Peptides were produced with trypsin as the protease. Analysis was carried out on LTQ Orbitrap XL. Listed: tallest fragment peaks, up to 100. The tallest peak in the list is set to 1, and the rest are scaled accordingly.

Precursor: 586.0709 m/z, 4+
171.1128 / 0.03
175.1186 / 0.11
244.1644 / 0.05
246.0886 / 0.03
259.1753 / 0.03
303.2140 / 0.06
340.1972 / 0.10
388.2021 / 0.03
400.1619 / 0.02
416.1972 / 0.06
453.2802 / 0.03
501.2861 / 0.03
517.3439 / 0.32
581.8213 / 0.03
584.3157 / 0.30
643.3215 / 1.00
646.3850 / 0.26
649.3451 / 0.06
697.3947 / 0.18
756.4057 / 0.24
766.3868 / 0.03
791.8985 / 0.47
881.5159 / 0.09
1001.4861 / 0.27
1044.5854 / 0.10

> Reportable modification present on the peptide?
No modifications to list.

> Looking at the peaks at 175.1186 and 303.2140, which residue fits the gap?
Observed difference: 128.0954. Matching residue: lysine (K). Residue mass: 128.0950.

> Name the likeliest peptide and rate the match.
ARLNELLAYHTGQDLETIKR [99%]

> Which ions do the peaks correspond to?
y1 at 175.12; y4(2+) at 259.18; y2 at 303.21; b6-18(2+) at 340.20; y4 at 517.34; b5 at 584.32; y5 at 646.39; y11(2+) at 649.35; b6 at 697.39; y13(2+) at 766.39; b14(2+) at 791.90; b8 at 881.52; b9 at 1044.59

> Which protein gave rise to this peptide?
ATP-dependent Clp protease proteolytic subunit (clpP, Q88KJ0), residues 164 to 183.

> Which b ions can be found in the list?
b5, b6, b8, b9 and b14.

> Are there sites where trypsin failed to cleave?
The peptide has 2, after R2 and K19.

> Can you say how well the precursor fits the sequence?
The error is -0.2 ppm relative to the theoretical m/z of 586.0710.